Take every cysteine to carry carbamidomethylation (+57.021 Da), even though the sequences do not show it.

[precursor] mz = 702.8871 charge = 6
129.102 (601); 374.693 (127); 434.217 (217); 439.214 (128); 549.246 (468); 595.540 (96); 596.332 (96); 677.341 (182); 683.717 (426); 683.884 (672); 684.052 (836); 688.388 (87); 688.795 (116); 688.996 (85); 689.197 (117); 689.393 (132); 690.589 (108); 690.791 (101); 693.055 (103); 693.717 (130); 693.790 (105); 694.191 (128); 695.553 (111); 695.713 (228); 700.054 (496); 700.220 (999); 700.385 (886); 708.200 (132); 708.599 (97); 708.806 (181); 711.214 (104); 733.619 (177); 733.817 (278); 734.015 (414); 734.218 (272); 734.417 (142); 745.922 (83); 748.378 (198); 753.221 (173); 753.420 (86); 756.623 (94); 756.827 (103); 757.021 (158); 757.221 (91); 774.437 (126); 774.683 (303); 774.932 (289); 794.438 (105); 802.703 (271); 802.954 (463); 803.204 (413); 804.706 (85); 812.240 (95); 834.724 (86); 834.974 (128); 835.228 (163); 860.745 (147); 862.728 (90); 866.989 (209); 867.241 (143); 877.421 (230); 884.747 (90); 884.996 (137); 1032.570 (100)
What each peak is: 434.217 [y(4)], 549.246 [y(5) +D], 677.341 [y(6) +K], 748.378 [y(7) +A], 374.693 [y(7)²⁺], 877.421 [y(8) +E], 439.214 [y(8)²⁺], 683.717 [y(35)⁶⁺], 700.054 [prec-NH3⁶⁺], 683.884 [y(35)⁶⁺ 13C], 684.052 [y(35)⁶⁺ 13C2], 700.220 [prec-NH3⁶⁺ 13C], 700.385 [prec-NH3⁶⁺ 13C2]
Peptide call: DLRCEVPKLEKRLRATMERVKALETALKEAKDGAMR 0.60

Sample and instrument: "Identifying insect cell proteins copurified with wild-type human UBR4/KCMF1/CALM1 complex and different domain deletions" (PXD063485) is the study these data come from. Species of origin: Trichoplusia ni. Sample conditions: strain: High Five cells; material: purified recombinant human UBR4/KCMF1/CALM1 complex with copurified insect proteins; extract: HisTrap affinity and size-exclusion purification. For digestion, Asp-N was used. MS/MS on Orbitrap Exploris 480, fragmentation by HCD.